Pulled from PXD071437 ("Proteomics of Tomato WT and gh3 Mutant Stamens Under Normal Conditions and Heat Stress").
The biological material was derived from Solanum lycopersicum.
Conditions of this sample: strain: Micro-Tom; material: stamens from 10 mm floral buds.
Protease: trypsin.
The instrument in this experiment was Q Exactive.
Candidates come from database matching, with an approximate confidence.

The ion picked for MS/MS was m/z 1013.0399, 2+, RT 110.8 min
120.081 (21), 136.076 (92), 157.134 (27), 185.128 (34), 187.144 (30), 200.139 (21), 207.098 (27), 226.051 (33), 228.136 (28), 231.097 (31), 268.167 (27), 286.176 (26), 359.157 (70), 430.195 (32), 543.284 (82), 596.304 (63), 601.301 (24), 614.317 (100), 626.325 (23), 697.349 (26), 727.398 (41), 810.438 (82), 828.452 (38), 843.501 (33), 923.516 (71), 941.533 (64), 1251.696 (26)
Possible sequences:
1) AITEQALTLLQSYATTIST | probable
Mods: none
Theoretical neutral mass: 2024.0678 Da
Share of listed intensity explained: 80%
Bond coverage: 8 of 18
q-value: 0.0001
From protein: Uncharacterized protein (A0A3Q7GX72)
Precursor neutral mass: 2024.065 Da
Residues whose order the peaks leave open: A1-I2, E4-Q5, L10-I17, S18-T19
Peak assignments:
ion	m/z
y2	207.098
b2	185.128
b3	286.176
b5	543.284
b6	614.317
b7	727.398
b8	828.452
b9	941.533
b3-H2O	268.167
b6-H2O	596.304
b8-H2O	810.438
b9-H2O	923.516
b12-H2O	1251.696
a2	157.134
int. TE	231.097
int. TEQ	359.157
int. TEQA	430.195
immonium Y	136.076